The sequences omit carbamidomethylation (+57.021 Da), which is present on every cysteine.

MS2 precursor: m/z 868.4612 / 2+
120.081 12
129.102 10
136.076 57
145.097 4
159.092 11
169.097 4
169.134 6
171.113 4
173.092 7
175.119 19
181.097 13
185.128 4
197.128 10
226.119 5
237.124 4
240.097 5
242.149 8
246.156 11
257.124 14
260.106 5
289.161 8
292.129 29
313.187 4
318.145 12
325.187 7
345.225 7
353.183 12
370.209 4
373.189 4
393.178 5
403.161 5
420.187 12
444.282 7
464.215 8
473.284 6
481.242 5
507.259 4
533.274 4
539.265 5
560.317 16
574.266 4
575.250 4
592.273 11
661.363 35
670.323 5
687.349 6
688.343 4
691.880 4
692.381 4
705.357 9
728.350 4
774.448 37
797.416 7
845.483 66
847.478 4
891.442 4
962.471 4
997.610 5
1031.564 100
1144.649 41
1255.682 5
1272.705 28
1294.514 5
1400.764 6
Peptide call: ATYQQLWALTSQVAR (confident, 99%)
Monoisotopic mass: 1734.9053 Da; Precursor mass error: +1.5 ppm; Matched intensity: 79%; Bond coverage: 13 of 14; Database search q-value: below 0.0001; Protein match: AMP-binding enzyme (MXAN_1573, Q1DBZ8); Location: 52-66; Protein's organism: Myxococcus xanthus; Residues whose order the peaks leave open: A1-T2
Fragment annotation: 136.076 -> immonium Y | 145.097 -> a2 | 159.092 -> immonium W | 171.113 -> int(VA) | 173.092 -> b2 | 175.119 -> y1 | 185.128 -> int(AL) | 242.149 -> int(QL) | 246.156 -> y2 | 257.124 -> int(QQ) | 292.129 -> int(YQ) | 318.145 -> b3-H2O | 345.225 -> y3 | 370.209 -> int(QQL) | 393.178 -> int(TYQ) | 420.187 -> int(YQQ) | 464.215 -> b4 | 473.284 -> y4 | 533.274 -> int(YQQL) | 560.317 -> y5 | 574.266 -> b5-H2O | 575.250 -> b5-NH3 | 592.273 -> b5 | 661.363 -> y6 | 687.349 -> b6-H2O | 691.880 -> y12-H2O++ | 692.381 -> y12-H2O++ isotope | 705.357 -> b6 | 774.448 -> y7 | 845.483 -> y8 | 891.442 -> b7 | 962.471 -> b8 | 1031.564 -> y9 | 1144.649 -> y10 | 1255.682 -> y11-NH3 | 1272.705 -> y11 | 1400.764 -> y12

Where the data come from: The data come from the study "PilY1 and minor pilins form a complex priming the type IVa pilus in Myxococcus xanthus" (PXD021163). The sample originates from Myxococcus xanthus DK 1622. Recorded for this sample: strain: DK1622 derivative. Digest: trypsin. The instrument was Q Exactive.